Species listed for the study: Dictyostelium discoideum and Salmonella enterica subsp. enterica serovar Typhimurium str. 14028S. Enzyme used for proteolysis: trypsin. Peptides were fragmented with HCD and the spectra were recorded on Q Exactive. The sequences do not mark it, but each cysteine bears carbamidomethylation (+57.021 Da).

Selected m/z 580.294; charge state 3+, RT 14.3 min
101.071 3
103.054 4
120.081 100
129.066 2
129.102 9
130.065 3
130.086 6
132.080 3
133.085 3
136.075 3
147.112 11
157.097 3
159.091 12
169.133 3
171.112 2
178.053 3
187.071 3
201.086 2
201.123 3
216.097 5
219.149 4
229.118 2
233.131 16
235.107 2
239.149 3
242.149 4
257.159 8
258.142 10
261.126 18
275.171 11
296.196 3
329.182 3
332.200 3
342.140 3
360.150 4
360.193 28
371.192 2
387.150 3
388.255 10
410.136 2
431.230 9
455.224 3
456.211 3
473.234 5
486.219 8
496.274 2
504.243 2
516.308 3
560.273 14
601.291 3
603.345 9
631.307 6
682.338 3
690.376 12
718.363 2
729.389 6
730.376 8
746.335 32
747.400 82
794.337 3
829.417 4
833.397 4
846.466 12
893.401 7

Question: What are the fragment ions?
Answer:
- y(1), 147.112
- y(2), 275.171
- y(3), 388.255
- y(4), 516.308
- y(5), 603.345
- y(6), 690.376
- y(7), 747.400
- y(8), 846.466
- b(2), 261.126
- b(3), 360.193
- b(4), 431.230
- b(5), 560.273
- b(6), 631.307
- b(7), 746.335
- b(8), 893.401
- y(1)-18, 129.102
- y(1)-17, 130.086
- y(2)-18, 257.159
- y(2)-17, 258.142
- y(7)-18, 729.389
- y(7)-17, 730.376
- b(3)-64, 296.196
- b(5)-64, 496.274
- b(7)-64, 682.338
- a(2), 233.131
- a(3), 332.200
- int VG, 157.097
- int VA, 171.112
- int AD, 187.071
- int AE, 201.086
- int SQ, 216.097
- int QL, 242.149
- int SQL, 329.182
- int GSSQ, 360.150
- int VAEA, 371.192
- int AEAD, 387.150
- Imm-Q, 101.071
- Imm-F, 120.081

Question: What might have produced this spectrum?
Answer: M[+15.9949]IVAEADFVGSSQLQK [near certain]

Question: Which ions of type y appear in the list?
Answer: y1, y2, y3, y4, y5, y6, y7 and y8.

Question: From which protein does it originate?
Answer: Large ribosomal subunit protein uL10 (rplp0, P22685, Dictyostelium discoideum), residues 26 to 41.

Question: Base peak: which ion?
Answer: m/z 120.081 is due to Imm-F, that is, the immonium ion of phenylalanine.

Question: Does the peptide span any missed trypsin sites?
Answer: Missed cleavages: none.